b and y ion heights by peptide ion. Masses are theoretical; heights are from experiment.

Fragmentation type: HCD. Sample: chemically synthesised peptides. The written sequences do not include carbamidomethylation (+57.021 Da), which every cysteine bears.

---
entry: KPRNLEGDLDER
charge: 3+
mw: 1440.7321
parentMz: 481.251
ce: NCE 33
moz: [175.119, 226.155, 248.653, 266.640, 304.162, 305.195, 324.153, 369.716, 382.256, 398.227, 419.188, 455.741, 496.299, 512.283, 532.273, 569.796, 608.799, 634.318, 647.299, 657.326, 704.321, 738.426, 795.447, 833.364, 910.474, 946.448, 1060.491]
abundance: [110, 2, 8, 11, 610, 15, 1, 55, 4, 13, 89, 69, 13, 14, 129, 56, 29, 4, 43, 1000, 214, 23, 8, 43, 24, 8, 15]
ion: ["y1", "b2", "b4++", "y4++", "y2", "b5++", "y5++", "b6++", "b3", "b7++", "y3", "b8++", "b4", "b9++", "y4", "b10++", "y10++", "b11++", "y5", "y11++", "y6", "b6", "b7", "y7", "b8", "y8", "y9"]

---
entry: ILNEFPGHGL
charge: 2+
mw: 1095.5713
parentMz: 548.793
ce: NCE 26
moz: [132.102, 189.123, 227.175, 326.182, 341.218, 383.204, 435.709, 454.735, 470.261, 480.257, 483.246, 492.251, 617.329, 627.325, 756.367, 870.410, 965.484, 983.495]
abundance: [42, 10, 395, 65, 100, 48, 85, 9, 89, 742, 17, 88, 39, 404, 160, 1000, 13, 180]
ion: ["y1", "y2", "b2", "y3", "b3", "y4", "y8++", "b8++", "b4", "y5", "b9++", "y9++", "b5", "y6", "y7", "y8", "b9", "y9"]

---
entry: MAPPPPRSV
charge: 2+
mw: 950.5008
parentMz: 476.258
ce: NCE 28
moz: [118.086, 203.085, 205.118, 278.166, 300.138, 326.692, 375.219, 458.272, 555.325, 652.378, 749.430, 820.468]
abundance: [16, 49, 8, 58, 15, 264, 1000, 14, 170, 236, 150, 12]
ion: ["y1", "b2", "y2", "y5++", "b3", "y6++", "y7++", "y4", "y5", "y6", "y7", "y8"]

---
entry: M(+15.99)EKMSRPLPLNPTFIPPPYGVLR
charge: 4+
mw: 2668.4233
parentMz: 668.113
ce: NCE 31
moz: [175.119, 352.708, 401.235, 449.761, 495.249, 600.317, 607.356, 657.339, 704.409, 705.865, 756.389, 794.750, 801.462, 829.923, 886.465, 898.515, 989.491, 1011.599, 1158.667, 1199.628, 1313.670]
abundance: [40, 106, 467, 685, 41, 112, 44, 460, 336, 35, 169, 28, 455, 258, 145, 1000, 56, 56, 51, 27, 76]
ion: ["y1", "y6++", "y7++", "y8++", "b8++", "b10++", "y5", "b11++", "y6", "b12++", "b13++", "b21+++", "y7", "b14++", "b15++", "y8", "b8", "y9", "y10", "b10", "b11"]

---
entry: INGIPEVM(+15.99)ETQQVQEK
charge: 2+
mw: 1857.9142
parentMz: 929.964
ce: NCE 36
moz: [147.113, 228.134, 276.155, 285.156, 404.214, 503.282, 631.341, 731.348, 759.400, 860.447, 989.490, 1136.525, 1235.594, 1461.689]
abundance: [66, 325, 29, 1000, 74, 98, 59, 66, 25, 93, 72, 60, 34, 67]
ion: ["y1", "b2", "y2", "b3", "y3", "y4", "y5", "y12++", "y6", "y7", "y8", "y9", "y10", "y12"]